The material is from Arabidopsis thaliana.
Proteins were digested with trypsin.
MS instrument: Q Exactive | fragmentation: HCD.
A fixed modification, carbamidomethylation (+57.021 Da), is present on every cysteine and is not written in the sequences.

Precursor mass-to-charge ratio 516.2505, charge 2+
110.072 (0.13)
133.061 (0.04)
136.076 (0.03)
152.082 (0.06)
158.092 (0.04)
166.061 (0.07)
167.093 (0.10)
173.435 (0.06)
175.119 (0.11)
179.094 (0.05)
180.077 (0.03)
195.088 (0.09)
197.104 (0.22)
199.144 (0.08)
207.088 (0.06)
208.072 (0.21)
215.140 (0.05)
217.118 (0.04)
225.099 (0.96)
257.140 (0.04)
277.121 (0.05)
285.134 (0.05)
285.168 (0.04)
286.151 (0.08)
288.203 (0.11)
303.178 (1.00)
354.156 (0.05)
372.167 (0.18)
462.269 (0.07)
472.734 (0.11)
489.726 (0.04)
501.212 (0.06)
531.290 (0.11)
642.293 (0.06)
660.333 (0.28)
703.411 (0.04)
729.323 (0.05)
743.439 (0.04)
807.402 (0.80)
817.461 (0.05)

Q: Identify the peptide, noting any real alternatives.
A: SHFELDQR, secure

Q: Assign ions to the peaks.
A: 303.178: y2 | 225.099: b2 | 807.402: y6 | 660.333: y5 | 197.104: a2 | 372.167: b3 | 110.072: imm. H | 472.734: y7^2 | 175.119: y1 | 531.290: y4 | 286.151: y2-17 | 207.088: b2-18 | 501.212: b4 | 729.323: b6 | 354.156: b3-18 | 285.134: internal HF | 277.121: internal FE | 285.168: y2-18 | 257.140: y4-18^2 | 158.092: y1-17

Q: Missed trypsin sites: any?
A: No, none.

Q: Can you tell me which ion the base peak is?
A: The ion y2 accounts for m/z 303.178: the last 2 residues (QR), charge 1+.